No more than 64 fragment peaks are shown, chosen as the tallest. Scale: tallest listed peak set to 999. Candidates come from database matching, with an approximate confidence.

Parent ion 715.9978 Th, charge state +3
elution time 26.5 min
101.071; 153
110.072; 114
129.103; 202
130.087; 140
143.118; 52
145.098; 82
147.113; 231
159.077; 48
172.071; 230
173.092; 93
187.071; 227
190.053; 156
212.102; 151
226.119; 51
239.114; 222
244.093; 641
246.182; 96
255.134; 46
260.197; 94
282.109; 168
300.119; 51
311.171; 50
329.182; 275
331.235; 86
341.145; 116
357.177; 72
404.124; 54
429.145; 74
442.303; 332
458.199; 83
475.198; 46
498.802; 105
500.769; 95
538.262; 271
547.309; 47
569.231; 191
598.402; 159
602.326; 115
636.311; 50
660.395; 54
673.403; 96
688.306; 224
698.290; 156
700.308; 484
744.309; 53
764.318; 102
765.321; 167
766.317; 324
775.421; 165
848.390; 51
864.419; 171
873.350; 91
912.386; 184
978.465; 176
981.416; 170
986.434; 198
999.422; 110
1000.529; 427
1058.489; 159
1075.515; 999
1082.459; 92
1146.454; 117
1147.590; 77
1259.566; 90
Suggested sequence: (ac)-M(ox)ERPQPDSM(ox)PQDLSEALK, probability 99%
Monoisotopic mass: 2144.9718 Da; Precursor error: -0.1 ppm; Explained intensity: 34%; Backbone bonds with an ion: 12 of 17; Protein: Heme oxygenase 1 (Hmox1, P14901); Location: 1-18; Neutral mass: 2144.972 Da; Residues whose order the peaks leave open: E2-R3, P4-Q5, P6-D7, P10-Q11, S14-E15
Peak assignments: 101.071 -> immonium Q, 129.103 -> y1-18, 130.087 -> y1-17, 147.113 -> y1, 190.053 -> b1, 260.197 -> y2, 282.109 -> int(PDS-18), 300.119 -> int(PDS), 331.235 -> y3, 341.145 -> int(QPD), 357.177 -> int(QDL), 475.198 -> b3, 500.769 -> y9(2+), 547.309 -> y5, 636.311 -> b5-64, 660.395 -> y6, 700.308 -> b5, 775.421 -> y7, 848.390 -> b7-64, 912.386 -> b7, 981.416 -> b8-18, 999.422 -> b8, 1000.529 -> y9, 1082.459 -> b9-64, 1146.454 -> b9

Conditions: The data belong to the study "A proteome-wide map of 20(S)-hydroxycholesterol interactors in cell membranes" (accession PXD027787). organism=Mus musculus. Conditions of this sample: strain: NIH3T3; material: cell lysate; extract: biotinylated 20(S)-hydroxycholesterol probe pulldown. Protease: trypsin. These are HCD spectra.